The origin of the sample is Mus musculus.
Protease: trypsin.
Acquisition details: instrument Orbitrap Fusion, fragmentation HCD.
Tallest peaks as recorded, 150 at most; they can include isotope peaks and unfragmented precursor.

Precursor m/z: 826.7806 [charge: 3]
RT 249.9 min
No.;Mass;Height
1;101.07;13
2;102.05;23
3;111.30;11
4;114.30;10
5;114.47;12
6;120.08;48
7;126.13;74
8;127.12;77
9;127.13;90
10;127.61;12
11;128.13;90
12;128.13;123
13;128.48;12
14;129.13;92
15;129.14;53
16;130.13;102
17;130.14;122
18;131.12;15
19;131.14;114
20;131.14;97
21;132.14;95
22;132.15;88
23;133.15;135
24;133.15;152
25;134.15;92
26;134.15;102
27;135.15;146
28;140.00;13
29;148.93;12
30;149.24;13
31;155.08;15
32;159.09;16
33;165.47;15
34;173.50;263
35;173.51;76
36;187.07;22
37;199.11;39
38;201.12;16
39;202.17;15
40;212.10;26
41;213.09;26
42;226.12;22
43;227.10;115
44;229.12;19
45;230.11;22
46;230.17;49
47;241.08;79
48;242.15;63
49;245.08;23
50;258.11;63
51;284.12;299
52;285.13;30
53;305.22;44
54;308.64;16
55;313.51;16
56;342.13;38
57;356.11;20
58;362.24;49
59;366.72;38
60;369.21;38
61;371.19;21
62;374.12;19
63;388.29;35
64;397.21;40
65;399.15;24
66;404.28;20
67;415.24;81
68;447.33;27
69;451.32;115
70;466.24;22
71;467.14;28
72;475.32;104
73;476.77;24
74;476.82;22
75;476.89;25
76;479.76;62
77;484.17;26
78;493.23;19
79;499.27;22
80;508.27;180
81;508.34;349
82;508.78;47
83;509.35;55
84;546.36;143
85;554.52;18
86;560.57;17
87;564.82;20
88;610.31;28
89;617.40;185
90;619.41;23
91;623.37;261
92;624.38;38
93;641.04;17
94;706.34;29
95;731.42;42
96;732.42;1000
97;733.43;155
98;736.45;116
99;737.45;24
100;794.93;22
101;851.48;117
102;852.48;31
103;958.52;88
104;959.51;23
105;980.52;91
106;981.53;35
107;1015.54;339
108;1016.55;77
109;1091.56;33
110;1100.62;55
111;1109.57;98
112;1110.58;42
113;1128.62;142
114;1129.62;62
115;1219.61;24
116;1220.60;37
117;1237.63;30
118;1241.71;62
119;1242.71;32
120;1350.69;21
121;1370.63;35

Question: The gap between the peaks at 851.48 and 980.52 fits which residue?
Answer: The residue matching the gap of 129.04 is glutamate (E), residue mass 129.04.

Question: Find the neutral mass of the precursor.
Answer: The value is 2477.320 Da, the product of (m/z − 1.00728) and 3.

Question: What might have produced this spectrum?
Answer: [+304.2071]-GIAADPEGLLQEEDLDGK[+304.2071], 99%

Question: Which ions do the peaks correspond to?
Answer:
y1 451.32
y2 508.34
y3 623.37
y4 736.45
y5 851.48
y6 980.52
y7 1109.57
y8 1237.63
b1 362.24
b2 475.32
b3 546.36
b4 617.40
b5 732.42
b7 958.52
b8 1015.54
b9 1128.62
b10 1241.71
y7-H2O 1091.56
y8-H2O 1219.61
y8-NH3 1220.60
y8-H2O++ 610.31
a2 447.33
a9 1100.62
internal AD 187.07
internal PE-CO 199.11
internal DL-CO 201.12
internal DP 213.09
internal PE 227.10
internal DL 229.12
internal QE-CO 230.11
internal LQ 242.15
internal ED 245.08
internal QE 258.11
internal ADP 284.12
internal DPE 342.13
internal EED-H2O 356.11
internal LQE 371.19
internal EED 374.12
internal PEGL 397.21
internal DPEG 399.15
imm(Q) 101.07
imm(E) 102.05
tag ion 305.22
tag reporter 126.13
tag reporter 127.12
tag reporter 127.13
tag reporter 128.13
tag reporter 128.13
tag reporter 129.13
tag reporter 129.14
tag reporter 130.13
tag reporter 130.14
tag reporter 131.14
tag reporter 131.14
tag reporter 132.14
tag reporter 132.15
tag reporter 133.15
tag reporter 133.15
tag reporter 134.15
tag reporter 134.15
tag reporter 135.15
internal ADP isotope 285.13
y2 isotope 509.35
y3 isotope 624.38
b5 isotope 733.43
y4 isotope 737.45
y5 isotope 852.48
b7 isotope 959.51
y6 isotope 981.53
b8 isotope 1016.55
y7 isotope 1110.58
b9 isotope 1129.62
b10 isotope 1242.71

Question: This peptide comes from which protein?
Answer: Mitotic checkpoint serine/threonine-protein kinase BUB1 beta (Bub1b, Q9Z1S0), residues 623 to 640.

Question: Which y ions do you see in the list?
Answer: y1, y2, y3, y4, y5, y6, y7 and y8.

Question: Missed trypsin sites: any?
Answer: The peptide contains none.

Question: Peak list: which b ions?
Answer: b1, b2, b3, b4, b5, b7, b8, b9 and b10.